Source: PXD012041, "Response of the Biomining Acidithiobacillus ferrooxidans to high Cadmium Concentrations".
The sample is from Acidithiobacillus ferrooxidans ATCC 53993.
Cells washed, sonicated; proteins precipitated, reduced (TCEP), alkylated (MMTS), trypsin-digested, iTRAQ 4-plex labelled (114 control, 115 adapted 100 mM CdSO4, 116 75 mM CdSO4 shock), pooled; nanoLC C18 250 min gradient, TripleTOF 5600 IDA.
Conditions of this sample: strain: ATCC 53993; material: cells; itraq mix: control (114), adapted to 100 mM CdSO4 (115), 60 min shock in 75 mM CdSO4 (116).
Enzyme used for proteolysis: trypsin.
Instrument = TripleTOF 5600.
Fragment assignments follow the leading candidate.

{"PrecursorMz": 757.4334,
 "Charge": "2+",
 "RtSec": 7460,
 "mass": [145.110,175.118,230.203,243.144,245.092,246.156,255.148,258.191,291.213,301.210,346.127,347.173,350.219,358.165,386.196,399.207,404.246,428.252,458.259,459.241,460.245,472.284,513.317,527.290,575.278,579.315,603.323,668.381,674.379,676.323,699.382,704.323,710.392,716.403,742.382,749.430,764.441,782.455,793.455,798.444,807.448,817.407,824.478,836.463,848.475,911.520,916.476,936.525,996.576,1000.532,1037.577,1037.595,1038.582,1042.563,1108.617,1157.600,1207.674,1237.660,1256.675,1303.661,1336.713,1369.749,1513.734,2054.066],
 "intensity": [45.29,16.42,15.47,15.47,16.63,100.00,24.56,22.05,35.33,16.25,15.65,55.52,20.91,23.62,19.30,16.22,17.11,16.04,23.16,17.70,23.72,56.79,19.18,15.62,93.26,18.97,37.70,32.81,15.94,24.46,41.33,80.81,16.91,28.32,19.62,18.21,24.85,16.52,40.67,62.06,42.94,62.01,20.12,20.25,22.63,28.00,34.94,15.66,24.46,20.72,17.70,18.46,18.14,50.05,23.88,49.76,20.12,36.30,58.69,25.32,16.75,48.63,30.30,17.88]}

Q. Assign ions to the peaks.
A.
y7 798.444
y11 1256.675
b3 472.284
y9 1042.563
y10 1157.600
tag ion 145.110
y6 699.382
b4 603.323
b5 716.403
y8 911.520
y2-NH3 255.148
b1 258.191
y4 513.317
y1 175.118
a1 230.203

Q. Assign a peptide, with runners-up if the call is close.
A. [iTRAQ4plex]-IVDMLVGEQLPR [near certain, 99%]

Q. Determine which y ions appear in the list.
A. y1, y4, y6, y7, y8, y9, y10 and y11.